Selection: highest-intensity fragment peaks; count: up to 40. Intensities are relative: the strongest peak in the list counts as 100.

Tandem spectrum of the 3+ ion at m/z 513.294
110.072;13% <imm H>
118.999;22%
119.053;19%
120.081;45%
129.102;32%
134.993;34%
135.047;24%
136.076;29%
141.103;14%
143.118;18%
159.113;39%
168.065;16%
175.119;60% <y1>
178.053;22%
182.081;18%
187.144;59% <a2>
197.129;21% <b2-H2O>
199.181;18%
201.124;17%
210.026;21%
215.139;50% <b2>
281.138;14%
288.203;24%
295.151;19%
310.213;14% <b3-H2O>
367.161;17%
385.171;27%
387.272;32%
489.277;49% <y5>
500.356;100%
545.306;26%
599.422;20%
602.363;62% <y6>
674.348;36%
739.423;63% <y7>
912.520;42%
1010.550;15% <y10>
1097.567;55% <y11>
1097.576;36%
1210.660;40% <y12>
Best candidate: ITILSGDVHLASVGR - 99%
PTMs: none
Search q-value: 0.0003
Source protein: Uncharacterized protein YGR266W (YGR266W, P53326)
Position in protein: 488-502
Measured neutral mass: 1536.860 Da
Order taken from the database: I1-T2, G6-V8, A11-G14

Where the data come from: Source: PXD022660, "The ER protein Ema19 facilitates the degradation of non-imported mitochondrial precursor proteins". Species listed for the study: Chlamydomonas reinhardtii and Saccharomyces cerevisiae. The protein sample was treated with trypsin for digestion. The experiment used Q Exactive HF as its mass spectrometer. Fragments with a clear isotope pattern were recalculated as singly charged ions.